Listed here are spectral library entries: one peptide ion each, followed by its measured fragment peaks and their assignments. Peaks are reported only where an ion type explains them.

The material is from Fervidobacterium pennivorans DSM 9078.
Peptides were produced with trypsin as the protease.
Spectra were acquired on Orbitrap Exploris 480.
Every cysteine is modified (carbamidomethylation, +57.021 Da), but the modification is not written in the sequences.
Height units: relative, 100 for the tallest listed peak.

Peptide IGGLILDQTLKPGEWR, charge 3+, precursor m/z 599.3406
1342.712|23 [y11+]
1229.623|33 [y10+]
885.496|26 [y7+]
841.965|34 [y15++]
772.408|35 [y6+]
728.903|28 [y12++ 13C]
728.405|26 [y12++]
671.859|33 [y11++]
644.314|100 [y5+]
615.322|23 [y10++]
361.198|30 [y2+]
341.220|31 [b4+]
313.224|35 [a4+]
228.134|77 [b3+]
175.119|50 [y1+]
171.113|40 [b2+]
159.091|64 [imm. W]
143.118|59 [a2+]
P(correct): 99%

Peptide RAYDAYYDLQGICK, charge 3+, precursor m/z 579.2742
1018.416|15 [b8+]
996.488|7 [y8+]
833.416|11 [y7+]
740.334|26 [b6+]
718.394|6 [y6+]
712.343|10 [a6+]
605.311|6 [y5+]
588.284|8 [y5-NH3+]
577.273|26 [b5+]
506.234|18 [b4+]
477.246|13 [y4+]
307.143|15 [y2+]
147.113|15 [y1+]
136.076|100 [imm. Y]
130.086|8 [y1-NH3+]
129.102|20 [y1-H2O+]
P(correct): 99%